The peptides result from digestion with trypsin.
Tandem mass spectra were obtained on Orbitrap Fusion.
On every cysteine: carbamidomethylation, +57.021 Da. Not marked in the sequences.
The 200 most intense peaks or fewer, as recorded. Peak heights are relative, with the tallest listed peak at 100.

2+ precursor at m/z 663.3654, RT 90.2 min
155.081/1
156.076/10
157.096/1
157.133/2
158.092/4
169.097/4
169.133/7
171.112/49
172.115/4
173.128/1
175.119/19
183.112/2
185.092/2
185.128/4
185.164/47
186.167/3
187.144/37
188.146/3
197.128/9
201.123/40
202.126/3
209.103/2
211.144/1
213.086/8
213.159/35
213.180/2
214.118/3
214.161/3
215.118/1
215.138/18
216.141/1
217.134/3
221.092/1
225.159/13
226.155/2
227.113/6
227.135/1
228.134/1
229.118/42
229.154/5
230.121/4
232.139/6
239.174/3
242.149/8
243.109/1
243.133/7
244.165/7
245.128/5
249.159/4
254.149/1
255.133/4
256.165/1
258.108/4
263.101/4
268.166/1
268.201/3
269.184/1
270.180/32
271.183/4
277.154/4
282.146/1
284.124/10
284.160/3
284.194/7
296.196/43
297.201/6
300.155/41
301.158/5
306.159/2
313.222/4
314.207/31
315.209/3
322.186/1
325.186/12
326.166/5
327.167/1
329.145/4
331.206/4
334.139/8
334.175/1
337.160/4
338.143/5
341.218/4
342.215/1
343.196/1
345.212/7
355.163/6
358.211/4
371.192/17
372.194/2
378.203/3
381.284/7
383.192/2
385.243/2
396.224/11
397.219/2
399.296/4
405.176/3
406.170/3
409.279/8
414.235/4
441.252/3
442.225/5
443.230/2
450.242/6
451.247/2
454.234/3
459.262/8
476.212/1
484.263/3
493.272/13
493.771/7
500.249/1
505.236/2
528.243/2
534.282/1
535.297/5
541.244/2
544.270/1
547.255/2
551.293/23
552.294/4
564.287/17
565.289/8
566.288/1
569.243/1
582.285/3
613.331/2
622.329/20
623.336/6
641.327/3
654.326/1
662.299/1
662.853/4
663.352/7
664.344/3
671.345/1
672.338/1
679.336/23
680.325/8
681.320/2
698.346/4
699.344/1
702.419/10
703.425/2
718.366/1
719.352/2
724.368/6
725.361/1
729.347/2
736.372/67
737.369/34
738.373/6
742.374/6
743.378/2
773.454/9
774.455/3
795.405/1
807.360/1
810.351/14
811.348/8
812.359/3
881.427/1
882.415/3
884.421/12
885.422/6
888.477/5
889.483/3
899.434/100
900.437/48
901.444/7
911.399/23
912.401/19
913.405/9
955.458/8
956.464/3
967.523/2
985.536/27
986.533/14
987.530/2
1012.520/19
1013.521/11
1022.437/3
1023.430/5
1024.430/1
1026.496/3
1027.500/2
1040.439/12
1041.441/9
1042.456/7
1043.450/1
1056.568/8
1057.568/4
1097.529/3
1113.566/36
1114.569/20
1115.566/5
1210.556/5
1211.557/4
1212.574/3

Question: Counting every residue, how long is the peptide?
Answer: It contains 13 residues.

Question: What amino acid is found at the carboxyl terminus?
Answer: R, that is, arginine.

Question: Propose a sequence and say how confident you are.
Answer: LVTIYGGSGFVGR
Reliability: 99%

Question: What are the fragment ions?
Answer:
y1 175.119
y2 232.139
y3 331.206
y5 535.297
y6 622.329
y8 736.372
y9 899.434
y10 1012.520
y11 1113.566
b2 213.159
b3 314.207
y1-17 158.092
y8-18 718.366
y8-17 719.352
y9-18 881.427
y9-17 882.415
b3-18 296.196
b4-18 409.279
a2 185.164
int. IYG 334.175
int. TIY 378.203
a2 13C 186.167
b2 13C 214.161
b3-18 13C 297.201
b3 13C 315.209
y6 13C 623.336
y8 13C 737.369
y8 13C2 738.373
y9 13C 900.437
y9 13C2 901.444
y10 13C 1013.521
y11 13C 1114.569
y11 13C2 1115.566

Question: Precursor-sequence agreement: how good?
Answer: Error in ppm: +1.7 (calculated m/z 663.3642).

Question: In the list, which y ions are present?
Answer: y1, y2, y3, y5, y6, y8, y9, y10 and y11.